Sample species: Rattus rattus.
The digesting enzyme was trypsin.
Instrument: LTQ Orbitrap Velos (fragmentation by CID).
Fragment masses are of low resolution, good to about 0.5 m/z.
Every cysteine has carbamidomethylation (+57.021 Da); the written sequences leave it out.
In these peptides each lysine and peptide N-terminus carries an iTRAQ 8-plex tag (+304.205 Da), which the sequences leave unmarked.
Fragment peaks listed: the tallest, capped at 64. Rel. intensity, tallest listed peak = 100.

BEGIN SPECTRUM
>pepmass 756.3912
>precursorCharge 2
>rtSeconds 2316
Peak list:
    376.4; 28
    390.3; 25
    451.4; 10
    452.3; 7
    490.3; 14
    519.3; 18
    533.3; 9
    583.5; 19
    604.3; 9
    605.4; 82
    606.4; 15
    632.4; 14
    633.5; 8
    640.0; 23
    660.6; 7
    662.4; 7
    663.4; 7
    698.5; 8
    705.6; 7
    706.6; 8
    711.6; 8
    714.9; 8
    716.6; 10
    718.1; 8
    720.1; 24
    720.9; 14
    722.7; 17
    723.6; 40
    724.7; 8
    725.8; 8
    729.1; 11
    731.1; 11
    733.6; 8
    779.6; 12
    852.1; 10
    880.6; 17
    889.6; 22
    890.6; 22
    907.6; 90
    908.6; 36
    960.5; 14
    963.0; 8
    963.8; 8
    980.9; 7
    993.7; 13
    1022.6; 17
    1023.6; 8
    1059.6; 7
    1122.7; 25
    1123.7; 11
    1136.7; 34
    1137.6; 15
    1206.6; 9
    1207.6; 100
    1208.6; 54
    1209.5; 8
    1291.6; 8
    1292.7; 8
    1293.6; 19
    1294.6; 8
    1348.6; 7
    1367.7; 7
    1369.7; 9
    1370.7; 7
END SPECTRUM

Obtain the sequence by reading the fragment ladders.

The neutral mass of the precursor (m/z 756.3912, 2+) is 1510.768 Da.

In the y series, reading runs from the C-terminus and begins at water plus a proton (19.018):
y 390.3: +371.3 = a stretch of undetermined residues
y 519.3: +129.0 = E
y 632.4: +113.1 = L/I
y 779.6: +147.2 = F
y 907.6: +128.0 = Q
y 1022.6: +115.0 = D
y 1136.7: +114.1 = N
From the final y ion to the whole peptide (MH+): 375.1 = A with the terminal +304.21

b ions read from the N-terminal end; the starting point is a proton (1.007):
b1 376.4: +375.4 = A with the terminal +304.21
b2 490.3: +113.9 = N
b3 605.4: +115.1 = D
b4 733.6: +128.2 = Q
b5 880.6: +147.0 = F
b6 993.7: +113.1 = L/I
b7 1122.7: +129.0 = E
Beyond the last b ion, up to the whole peptide (MH+, less water): 371.1 = a stretch of undetermined residues

Putting the steps together: ANDQFLE<371.3>. This is not a full sequence. I and L are not distinguished.

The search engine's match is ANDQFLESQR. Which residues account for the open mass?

SQR accounts for the 371.3 gap (calc. 371.192).
Whole peptide: calculated 1510.768 Da, measured 1510.768.

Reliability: confident
Peak assignments:
- y7, 907.6
- b3, 605.4
- y7 isotope, 908.6
- y9, 1136.7
- b1, 376.4
- b7, 1122.7
- y3, 390.3
- y7-NH3, 890.6
- y7-H2O, 889.6
- y4, 519.3
- b5, 880.6
- y8, 1022.6
- b3 isotope, 606.4
- y9 isotope, 1137.6
- b2, 490.3
- y5, 632.4
- b6, 993.7
- y6, 779.6
- b7 isotope, 1123.7
- b4-NH3, 716.6
- y8 isotope, 1023.6
- b4, 733.6
- a4, 705.6